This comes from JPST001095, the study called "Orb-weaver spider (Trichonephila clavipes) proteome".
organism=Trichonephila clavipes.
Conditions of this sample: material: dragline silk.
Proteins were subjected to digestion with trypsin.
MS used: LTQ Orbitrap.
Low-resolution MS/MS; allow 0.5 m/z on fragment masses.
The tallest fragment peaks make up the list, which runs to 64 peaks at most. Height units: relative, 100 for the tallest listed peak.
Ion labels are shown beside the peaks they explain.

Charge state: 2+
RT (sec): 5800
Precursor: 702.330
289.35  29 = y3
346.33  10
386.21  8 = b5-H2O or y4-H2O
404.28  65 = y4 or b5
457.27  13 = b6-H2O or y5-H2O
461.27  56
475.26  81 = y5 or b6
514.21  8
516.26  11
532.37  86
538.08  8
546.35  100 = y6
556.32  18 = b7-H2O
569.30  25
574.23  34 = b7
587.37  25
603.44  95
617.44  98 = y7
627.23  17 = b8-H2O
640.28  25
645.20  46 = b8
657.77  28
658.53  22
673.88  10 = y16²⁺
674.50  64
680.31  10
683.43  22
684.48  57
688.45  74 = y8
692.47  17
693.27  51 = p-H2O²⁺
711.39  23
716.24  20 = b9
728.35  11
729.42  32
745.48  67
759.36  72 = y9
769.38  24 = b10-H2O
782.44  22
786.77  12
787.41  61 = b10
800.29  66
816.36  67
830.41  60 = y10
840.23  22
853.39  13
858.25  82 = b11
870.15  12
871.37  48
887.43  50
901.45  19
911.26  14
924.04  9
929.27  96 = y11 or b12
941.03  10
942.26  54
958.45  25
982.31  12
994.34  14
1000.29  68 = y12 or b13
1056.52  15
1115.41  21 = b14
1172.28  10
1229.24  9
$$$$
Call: GGDSSAVAAAAAADGGR, 0.99
Modified residues: none
Calculated monoisotopic mass: 1402.6437 Da
Backbone bonds with an ion: 7 of 16
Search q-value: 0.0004
Protein: Major ampullate spidroin 3B variant 3 (MaSp3B3, A0A8X6WIM3)
Protein positions: 723-739
Organism: Trichonephila clavipes
Precursor neutral mass: 1402.645 Da
Order not shown by the fragments: G2-V7, A12-D14, G15-R17